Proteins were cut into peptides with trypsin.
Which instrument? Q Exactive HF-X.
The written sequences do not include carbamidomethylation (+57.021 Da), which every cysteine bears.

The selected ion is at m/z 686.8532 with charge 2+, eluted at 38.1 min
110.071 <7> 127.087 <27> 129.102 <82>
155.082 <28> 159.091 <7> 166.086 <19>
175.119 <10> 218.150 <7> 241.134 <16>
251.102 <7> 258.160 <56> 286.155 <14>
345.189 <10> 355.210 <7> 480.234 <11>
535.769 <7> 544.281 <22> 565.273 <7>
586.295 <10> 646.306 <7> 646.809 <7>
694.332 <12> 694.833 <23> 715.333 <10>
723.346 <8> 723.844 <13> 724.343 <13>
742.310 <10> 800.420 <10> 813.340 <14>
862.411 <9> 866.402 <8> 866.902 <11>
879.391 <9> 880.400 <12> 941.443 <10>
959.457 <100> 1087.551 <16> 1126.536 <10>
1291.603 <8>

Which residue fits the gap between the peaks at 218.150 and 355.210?
Gap 137.060: histidine (H), residue mass 137.059.

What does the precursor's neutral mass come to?
In daltons, 1371.692, from (m/z − 1.00728) × 2.

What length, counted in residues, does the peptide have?
It contains 12 residues.

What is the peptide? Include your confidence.
WVKPFEGSSHAK (99%)

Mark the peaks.
Imm-H at 110.071 | y1-H2O at 129.102 | Imm-W at 159.091 | y2 at 218.150 | a2 at 258.160 | b2 at 286.155 | y3 at 355.210 | y9^2 at 480.234 | y10-NH3^2 at 535.769 | y10^2 at 544.281 | y6 at 586.295 | y7 at 715.333 | y8 at 862.411 | y9-H2O at 941.443 | y9 at 959.457 | y10 at 1087.551